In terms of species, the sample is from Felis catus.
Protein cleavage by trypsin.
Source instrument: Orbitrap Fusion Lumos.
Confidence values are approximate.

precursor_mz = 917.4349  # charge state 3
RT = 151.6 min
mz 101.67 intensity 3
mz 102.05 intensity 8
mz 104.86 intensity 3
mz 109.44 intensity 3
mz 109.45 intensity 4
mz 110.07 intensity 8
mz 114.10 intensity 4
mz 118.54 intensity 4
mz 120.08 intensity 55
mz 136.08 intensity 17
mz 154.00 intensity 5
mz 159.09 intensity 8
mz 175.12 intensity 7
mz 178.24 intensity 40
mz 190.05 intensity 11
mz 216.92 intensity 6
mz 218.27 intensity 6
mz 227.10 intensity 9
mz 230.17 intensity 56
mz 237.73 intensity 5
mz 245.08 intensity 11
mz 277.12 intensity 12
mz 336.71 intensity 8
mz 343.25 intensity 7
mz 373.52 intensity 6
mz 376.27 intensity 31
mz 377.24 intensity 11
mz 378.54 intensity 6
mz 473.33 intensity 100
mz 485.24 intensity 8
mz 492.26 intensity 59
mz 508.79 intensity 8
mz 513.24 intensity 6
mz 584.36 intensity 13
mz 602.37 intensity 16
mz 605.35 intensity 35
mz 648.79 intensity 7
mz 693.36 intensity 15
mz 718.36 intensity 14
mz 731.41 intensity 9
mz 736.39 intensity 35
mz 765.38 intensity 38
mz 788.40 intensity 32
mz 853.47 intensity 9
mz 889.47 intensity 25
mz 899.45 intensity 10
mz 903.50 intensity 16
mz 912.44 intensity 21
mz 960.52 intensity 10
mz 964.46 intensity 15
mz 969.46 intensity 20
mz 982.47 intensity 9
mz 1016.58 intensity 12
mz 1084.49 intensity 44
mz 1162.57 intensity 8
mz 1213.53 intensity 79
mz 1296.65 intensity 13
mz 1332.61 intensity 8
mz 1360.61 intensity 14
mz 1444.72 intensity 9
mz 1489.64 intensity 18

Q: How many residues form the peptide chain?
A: 20 residues.

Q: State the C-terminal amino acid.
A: Lysine (K).

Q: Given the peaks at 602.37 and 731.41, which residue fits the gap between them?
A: gap=129.04; residue=glutamate (E); residue mass=129.04

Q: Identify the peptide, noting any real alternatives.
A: [TMT6plex]-LFC[Carbamidomethyl]DFGDEFEVSDATGEEPK[TMT6plex], almost certain, 98%

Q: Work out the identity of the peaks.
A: 473.33 y2, 1213.53 b8, 230.17 cleaved tag, 120.08 immonium F, 1084.49 b7, 765.38 b4, 376.27 y1, 912.44 b5, 969.46 b6, 1489.64 b10, 602.37 y3, 1360.61 b9, 584.36 y3-H2O, 277.12 int. EF, 245.08 int. DE, 960.52 y7, 731.41 y4, 227.10 int. EP, 1162.57 y9, 102.05 immonium E, 1332.61 a9, 343.25 b1

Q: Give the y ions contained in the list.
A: y1, y2, y3, y4, y7 and y9.

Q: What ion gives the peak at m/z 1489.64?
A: Peak at m/z 1489.64, assigned b10: the first 10 residues (LFCDFGDEFE), charge 1+.

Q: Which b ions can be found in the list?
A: b1, b4, b5, b6, b7, b8, b9 and b10.

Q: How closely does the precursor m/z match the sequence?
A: The mass error is -0.2 ppm, as the calculated m/z is 917.4351.